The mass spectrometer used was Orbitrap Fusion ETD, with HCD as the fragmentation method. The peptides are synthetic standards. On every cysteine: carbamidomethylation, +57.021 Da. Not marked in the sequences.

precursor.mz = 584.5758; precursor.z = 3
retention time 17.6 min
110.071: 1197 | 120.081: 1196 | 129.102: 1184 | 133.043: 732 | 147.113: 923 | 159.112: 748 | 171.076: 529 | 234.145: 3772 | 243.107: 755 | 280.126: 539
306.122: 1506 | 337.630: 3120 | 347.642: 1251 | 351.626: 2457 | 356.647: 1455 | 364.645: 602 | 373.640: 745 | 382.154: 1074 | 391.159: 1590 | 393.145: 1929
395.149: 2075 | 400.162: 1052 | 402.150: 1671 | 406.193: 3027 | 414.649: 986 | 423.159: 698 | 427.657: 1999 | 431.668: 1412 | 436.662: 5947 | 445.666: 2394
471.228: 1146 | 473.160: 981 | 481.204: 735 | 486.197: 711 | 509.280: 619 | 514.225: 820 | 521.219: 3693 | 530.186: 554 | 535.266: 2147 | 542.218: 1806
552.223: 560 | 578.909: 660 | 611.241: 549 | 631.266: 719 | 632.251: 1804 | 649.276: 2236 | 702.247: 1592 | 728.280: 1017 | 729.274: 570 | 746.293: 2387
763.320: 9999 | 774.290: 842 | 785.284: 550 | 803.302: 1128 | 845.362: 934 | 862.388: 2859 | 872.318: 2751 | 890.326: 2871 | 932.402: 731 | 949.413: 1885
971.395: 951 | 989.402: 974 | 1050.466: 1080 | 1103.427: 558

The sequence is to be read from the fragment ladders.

With a charge of 3+, the precursor at m/z 584.5758 amounts to 1750.706 Da as a neutral molecule.

y ions: C-terminus first, starting mass water plus a proton (19.018):
y1 147.113: +128.095 = K
y2 234.145: +87.032 = S
y4 406.193: +172.048 = a gap that could be D + G
y5 521.219: +115.026 = D
y6 649.276: +128.057 = Q
y7 763.320: +114.044 = N
y8 862.388: +99.068 = V
y9 949.413: +87.025 = S
y10 1050.466: +101.053 = T
From: last y ion; to: whole peptide (MH+); difference: 701.25 = a stretch that the mass alone does not identify

Starting from a proton (1.007), the b series reads from the N-terminus:
b(n) 395.149: +394.142 = a stretch that the mass alone does not identify
b(n) 542.218: +147.069 = F
b(n) 702.247: +160.029 = C(+57.02)
b(n) 803.302: +101.055 = T
b(n) 890.326: +87.024 = S
b(n) 989.402: +99.076 = V
b(n) 1103.427: +114.025 = N

The steps fix [394.142 Da]FCTSVNQD[172.048 Da]SK, where a mass stands for residues that they leave open.

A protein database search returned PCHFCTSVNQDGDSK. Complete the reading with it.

394.142: PC[Carbamidomethyl]H, 394.142 by calculation
172.048: GD, 172.048 by calculation
Its calculated mass is 1750.704 Da, and the precursor gives 1750.706.

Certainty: 99%
Fragment ions:
y1	147.113
y2	234.145
y4	406.193
y5	521.219
y6	649.276
y7	763.320
y8	862.388
y9	949.413
y10	1050.466
b3	395.149
b4	542.218
b5	702.247
b5(2+)	351.626
b6	803.302
b6(2+)	402.150
b7	890.326
b7(2+)	445.666
b8	989.402
b9	1103.427
b9(2+)	552.223
y1-18	129.102
y6-18	631.266
y6-17	632.251
y7-17	746.293
y8-17	845.362
y9-17	932.402
b6-18	785.284
b6-18(2+)	393.145
b7-18	872.318
b7-18(2+)	436.662
b8-18	971.395
b8-18(2+)	486.197
a4	514.225
internal NQ	243.107
imm(H)	110.071
imm(F)	120.081
imm(C(cam))	133.043